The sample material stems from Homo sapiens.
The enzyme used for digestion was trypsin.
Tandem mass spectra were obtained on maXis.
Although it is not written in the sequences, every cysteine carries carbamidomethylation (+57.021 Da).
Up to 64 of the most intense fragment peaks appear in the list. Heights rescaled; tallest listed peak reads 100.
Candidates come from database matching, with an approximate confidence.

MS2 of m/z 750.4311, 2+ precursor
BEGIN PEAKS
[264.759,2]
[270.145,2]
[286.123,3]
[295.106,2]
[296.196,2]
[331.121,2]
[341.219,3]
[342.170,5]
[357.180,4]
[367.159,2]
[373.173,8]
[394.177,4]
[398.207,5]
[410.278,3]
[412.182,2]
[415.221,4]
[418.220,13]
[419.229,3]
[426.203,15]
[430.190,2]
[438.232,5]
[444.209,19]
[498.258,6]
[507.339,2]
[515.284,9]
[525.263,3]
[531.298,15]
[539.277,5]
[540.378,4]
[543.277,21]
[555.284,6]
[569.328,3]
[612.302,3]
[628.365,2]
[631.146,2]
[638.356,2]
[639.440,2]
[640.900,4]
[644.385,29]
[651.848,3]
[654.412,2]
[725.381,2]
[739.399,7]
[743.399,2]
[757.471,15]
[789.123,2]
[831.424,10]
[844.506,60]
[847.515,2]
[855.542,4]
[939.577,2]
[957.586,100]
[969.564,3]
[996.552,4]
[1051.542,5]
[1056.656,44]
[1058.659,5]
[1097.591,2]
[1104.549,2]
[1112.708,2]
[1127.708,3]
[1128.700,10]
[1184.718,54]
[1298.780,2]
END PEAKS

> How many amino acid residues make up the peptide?
A total of 14 residues.

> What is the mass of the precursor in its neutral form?
That works out to 1498.848 Da: (m/z − 1.00728) × 2.

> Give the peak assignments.
418.220 = y3 +WGR, 531.298 = y4 +L, 644.385 = y5 +L, 757.471 = y6 +L, 844.506 = y7 +S, 957.586 = y8 +I, 1056.656 = y9 +V, 1127.708 = y10 +A, 1184.718 = y11 +G, 373.173 = b4, 444.209 = b5 +A, 543.277 = b6 +V, 743.399 = b8 +IS, 969.564 = b10 +LL, 939.577 = y8-H2O, 426.203 = b5-H2O, 525.263 = b6-H2O, 638.356 = b7-H2O, 725.381 = b8-H2O, 515.284 = a6, 341.219 = int(LGAV), 357.180 = int(DLGA)

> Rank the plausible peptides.
SDLGAVISLLLWGR
Assignment confidence: secure

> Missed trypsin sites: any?
No missed cleavages.